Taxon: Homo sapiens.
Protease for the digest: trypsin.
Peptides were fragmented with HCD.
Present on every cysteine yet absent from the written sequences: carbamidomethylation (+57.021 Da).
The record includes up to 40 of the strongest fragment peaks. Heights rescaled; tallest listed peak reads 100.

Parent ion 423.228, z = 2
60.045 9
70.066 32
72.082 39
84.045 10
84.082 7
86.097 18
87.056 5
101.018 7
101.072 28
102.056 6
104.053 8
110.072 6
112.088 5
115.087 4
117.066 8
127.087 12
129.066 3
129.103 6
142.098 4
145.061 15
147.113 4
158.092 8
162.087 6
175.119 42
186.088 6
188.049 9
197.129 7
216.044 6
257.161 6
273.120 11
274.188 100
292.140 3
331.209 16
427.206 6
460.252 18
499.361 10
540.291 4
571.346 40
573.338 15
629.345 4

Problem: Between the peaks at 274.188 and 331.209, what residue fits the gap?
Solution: The peaks are 57.021 apart, matching glycine (G) with residue mass 57.021.

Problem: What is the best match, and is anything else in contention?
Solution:
- SGQIEGVR - 98%

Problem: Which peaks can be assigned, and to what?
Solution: 274.19 y(2)+, 175.12 y(1)+, 72.08 immonium V, 101.07 immonium Q, 460.25 y(4)+, 86.10 immonium L/I, 331.21 y(3)+, 145.06 b(2)+, 573.34 y(5)+, 273.12 b(3)+, 84.05 immonium E-H2O, 60.05 a(1)+, 117.07 a(2)+, 158.09 y(1)-NH3+, 186.09 int. GQ, 102.06 immonium E, 257.16 y(2)-NH3+, 112.09 immonium R-NH3

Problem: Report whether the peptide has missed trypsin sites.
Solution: Count: 0.